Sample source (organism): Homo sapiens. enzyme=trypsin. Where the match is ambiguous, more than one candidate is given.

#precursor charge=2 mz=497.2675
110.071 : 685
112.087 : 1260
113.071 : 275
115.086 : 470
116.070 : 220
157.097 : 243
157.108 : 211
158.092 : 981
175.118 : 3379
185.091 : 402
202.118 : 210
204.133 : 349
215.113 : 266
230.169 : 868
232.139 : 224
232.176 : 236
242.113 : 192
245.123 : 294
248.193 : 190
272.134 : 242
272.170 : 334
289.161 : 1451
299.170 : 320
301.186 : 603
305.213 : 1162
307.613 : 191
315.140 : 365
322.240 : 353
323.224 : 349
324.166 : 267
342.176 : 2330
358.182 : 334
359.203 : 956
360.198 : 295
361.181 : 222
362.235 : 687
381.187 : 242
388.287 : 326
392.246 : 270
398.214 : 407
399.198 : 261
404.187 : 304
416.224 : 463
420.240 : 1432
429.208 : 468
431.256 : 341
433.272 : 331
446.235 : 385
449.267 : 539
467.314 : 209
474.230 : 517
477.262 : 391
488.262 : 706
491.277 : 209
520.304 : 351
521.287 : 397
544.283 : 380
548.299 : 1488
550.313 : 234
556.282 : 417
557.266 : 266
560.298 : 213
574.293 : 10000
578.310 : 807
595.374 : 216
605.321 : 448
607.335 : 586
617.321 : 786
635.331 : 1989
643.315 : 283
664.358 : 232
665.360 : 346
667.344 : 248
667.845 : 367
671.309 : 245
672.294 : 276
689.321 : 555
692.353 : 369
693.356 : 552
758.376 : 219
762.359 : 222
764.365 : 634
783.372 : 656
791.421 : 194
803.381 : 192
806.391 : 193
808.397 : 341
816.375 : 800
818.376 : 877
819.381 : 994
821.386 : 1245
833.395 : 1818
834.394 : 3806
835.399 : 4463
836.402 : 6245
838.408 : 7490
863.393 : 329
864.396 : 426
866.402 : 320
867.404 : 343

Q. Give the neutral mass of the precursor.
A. That works out to 992.520 Da: (m/z − 1.00728) × 2.

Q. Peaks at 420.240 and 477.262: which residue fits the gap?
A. A gap of 57.022 fits glycine (G), residue mass 57.021.

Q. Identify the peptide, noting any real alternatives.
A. (+304.21)-DGASPSR (probable, 90%)

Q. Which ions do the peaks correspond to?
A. 574.293 = y6; 175.118 = y1; 342.176 = y3-NH3; 635.331 = b4; 548.299 = b3; 420.240 = b1; 112.087 = immonium R-NH3; 305.213 = whole tag; 158.092 = y1-NH3; 359.203 = y3; 617.321 = b4-H2O; 488.262 = parent-H2O(2+); 607.335 = a4; 449.267 = a2; 429.208 = y4-NH3; 556.282 = y6-H2O; 477.262 = b2; 446.235 = y4; 520.304 = a3; 245.123 = y2-NH3; 392.246 = a1; 557.266 = y6-NH3; 157.108 = y1-H2O

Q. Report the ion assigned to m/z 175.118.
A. At m/z 175.118: y1, corresponding to the last residue (R), charge 1+.

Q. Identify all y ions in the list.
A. y1, y3, y4 and y6.

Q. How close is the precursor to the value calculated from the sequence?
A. theoretical_mz=497.2679; error=-0.7 ppm.

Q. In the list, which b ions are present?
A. b1, b2, b3 and b4.